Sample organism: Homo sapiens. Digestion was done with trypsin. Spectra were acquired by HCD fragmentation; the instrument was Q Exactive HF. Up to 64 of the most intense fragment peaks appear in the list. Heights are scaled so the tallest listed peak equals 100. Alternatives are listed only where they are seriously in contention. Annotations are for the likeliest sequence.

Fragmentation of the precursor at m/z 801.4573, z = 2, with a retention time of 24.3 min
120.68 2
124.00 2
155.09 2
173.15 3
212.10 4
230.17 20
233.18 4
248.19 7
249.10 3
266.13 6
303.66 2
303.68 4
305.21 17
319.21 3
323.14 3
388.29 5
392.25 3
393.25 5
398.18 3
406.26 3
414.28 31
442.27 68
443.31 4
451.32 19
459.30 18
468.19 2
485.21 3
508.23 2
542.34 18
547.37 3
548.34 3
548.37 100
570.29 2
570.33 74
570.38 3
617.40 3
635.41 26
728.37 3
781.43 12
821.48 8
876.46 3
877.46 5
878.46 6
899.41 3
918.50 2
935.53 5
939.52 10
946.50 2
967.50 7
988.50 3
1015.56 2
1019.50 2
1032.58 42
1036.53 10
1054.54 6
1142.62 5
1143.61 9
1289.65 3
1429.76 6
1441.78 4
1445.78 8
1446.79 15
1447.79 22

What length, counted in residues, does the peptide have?
8 amino acid residues.

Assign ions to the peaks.
212.10 [internal PN]; 305.21 [tag ion]; 398.18 [internal PNW]; 414.28 [a(1)]; 442.27 [b(1)]; 451.32 [y(1)]; 485.21 [internal PNWS]; 542.34 [a(2)]; 548.37 [y(2)]; 570.33 [b(2)]; 617.40 [y(3)-H2O]; 635.41 [y(3)]; 781.43 [b(4)]; 821.48 [y(4)]; 918.50 [y(5)-NH3]; 935.53 [y(5)]; 939.52 [a(5)]; 967.50 [b(5)]; 1015.56 [y(6)-NH3]; 1032.58 [y(6)]; 1036.53 [b(6)-H2O]; 1054.54 [b(6)]; 1142.62 [y(7)-H2O]; 1143.61 [y(7)-NH3]

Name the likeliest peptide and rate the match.
(tmtpro)-HQPNWSPK(tmtpro)
Assignment confidence: near certain, 99%
Alternative assignments: none in contention